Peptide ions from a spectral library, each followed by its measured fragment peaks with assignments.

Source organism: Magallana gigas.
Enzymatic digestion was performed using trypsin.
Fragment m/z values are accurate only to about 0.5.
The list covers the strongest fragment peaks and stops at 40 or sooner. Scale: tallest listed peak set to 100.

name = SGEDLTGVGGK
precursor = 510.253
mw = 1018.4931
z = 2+
Product m/z,norm. int. [%],assignment
228.17,3,
261.21,5,y3+
333.56,6,
334.42,4,
342.48,4,
370.60,5,
371.46,13,
372.35,3,
417.25,6,y5+
466.61,4,
474.62,7,
475.30,4,
483.53,3,
484.27,3,b5-H2O+
491.36,5,
492.33,10,
493.31,3,
494.93,4,
497.53,13,
498.33,6,
500.56,22,
501.31,21,
502.25,5,
503.38,100,
518.25,10,y6+
585.37,4,
594.40,6,
631.32,5,y7+
642.50,8,
643.41,3,
650.95,27,
651.81,3,
681.52,3,
690.51,3,
706.43,3,
741.32,3,b8-H2O+
746.39,8,y8+
759.30,4,b8+
785.44,4,
825.38,3,
ID confidence: secure